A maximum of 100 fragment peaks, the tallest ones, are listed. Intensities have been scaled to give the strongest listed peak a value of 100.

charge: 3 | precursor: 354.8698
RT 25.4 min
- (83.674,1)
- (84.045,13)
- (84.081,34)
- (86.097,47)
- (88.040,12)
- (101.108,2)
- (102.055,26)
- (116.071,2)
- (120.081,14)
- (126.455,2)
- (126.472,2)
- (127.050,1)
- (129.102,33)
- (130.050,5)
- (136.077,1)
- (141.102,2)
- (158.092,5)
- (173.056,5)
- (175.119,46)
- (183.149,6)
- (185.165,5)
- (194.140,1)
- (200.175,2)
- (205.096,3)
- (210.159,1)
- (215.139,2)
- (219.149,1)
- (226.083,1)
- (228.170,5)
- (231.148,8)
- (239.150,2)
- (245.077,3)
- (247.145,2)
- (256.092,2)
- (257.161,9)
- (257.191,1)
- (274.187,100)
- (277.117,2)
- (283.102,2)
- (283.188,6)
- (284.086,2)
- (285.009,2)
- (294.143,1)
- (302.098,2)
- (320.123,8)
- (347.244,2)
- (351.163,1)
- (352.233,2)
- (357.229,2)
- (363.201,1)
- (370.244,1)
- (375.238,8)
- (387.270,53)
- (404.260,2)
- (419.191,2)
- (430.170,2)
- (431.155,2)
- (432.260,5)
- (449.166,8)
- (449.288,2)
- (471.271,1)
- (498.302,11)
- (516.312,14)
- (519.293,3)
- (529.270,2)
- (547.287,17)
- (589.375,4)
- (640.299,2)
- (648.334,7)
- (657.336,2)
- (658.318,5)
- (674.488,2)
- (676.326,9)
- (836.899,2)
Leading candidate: KVFGDELVR, probability 99%
Chemical formula: C48H79N13O14; Calculated mass: 1061.5869 Da; Precursor mass error: +0.6 ppm; Observed mass: 1061.588 Da; Residues the ladder does not order: K1-V2
What each peak is:
ion	m/z
y2	274.187
y3	387.270
imm(L/I)	86.097
y1	175.119
imm(K-17)	84.081
imm(E)	102.055
b5	547.287
imm(F)	120.081
y4	516.312
imm(E-18)	84.045
imm(D)	88.040
y4-18	498.302
y2-17	257.161
b6	676.326
int FGDE	449.166
int FGD	320.123
b3	375.238
a6	648.334
b6-18	658.318
y1-17	158.092
b2	228.170
int GD	173.056
b4	432.260
a5	519.293
int FG	205.096
int DE	245.077
a3	347.244
b3-18	357.229
int GDE-18	284.086
a1	101.108
a2	200.175
int GDE	302.098
int VF	247.145
b5-18	529.270
int VFGD	419.191
y3-17	370.244
int VF-28	219.149
b2-18	210.159
y3^2	194.140

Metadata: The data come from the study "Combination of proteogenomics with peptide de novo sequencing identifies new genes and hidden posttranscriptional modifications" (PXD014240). Sample from Sordaria macrospora. Experimental condition: strain: R19027 (wild type); genotype: wild type; genome: PRJNA391581; material: mycelium; time: 7 days; medium: BMM liquid medium; method: trypsin digestion, pH 8. Enzyme used for proteolysis: trypsin.